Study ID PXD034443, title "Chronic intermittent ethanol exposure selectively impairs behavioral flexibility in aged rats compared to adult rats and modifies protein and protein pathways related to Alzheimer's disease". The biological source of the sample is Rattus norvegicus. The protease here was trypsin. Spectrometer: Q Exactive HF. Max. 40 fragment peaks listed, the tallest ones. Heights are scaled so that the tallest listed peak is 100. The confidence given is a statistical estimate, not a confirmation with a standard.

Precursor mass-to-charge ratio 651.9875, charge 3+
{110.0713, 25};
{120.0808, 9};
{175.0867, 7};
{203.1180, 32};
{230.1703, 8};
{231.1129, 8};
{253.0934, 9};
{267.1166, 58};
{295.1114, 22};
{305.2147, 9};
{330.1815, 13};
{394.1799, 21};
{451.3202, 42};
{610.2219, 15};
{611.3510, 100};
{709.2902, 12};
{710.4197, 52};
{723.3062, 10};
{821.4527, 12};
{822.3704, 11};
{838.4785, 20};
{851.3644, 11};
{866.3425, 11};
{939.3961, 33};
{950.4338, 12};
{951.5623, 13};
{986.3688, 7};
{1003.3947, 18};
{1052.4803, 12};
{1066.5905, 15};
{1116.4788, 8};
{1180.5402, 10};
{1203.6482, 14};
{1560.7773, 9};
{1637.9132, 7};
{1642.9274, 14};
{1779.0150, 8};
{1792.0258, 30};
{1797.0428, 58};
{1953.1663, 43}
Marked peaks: 451.3202 [y1], 611.3510 [y2], 710.4197 [y3], 838.4785 [y4], 951.5623 [y5], 1066.5905 [y6], 1203.6482 [y7], 1560.7773 [y10], 295.1114 [b2], 394.1799 [b3], 1003.3947 [b8], 1116.4788 [b9], 821.4527 [y4-NH3], 231.1129 [b2-CH4SO], 330.1815 [b3-CH4SO], 939.3961 [b8-CH4SO], 986.3688 [b8-NH3], 1052.4803 [b9-CH4SO], 1180.5402 [b10-CH4SO], 267.1166 [a2], 253.0934 [HD internal], 110.0713 [immonium H], 120.0808 [immonium F], 305.2147 [tag ion]
Best match: M[Oxidation]FVNNEHDLQVC[Carbamidomethyl]K[TMTpro] 0.99
Error: -0.1 ppm
Species: Rattus norvegicus
Residues whose order the peaks leave open: M1-F2, N4-E6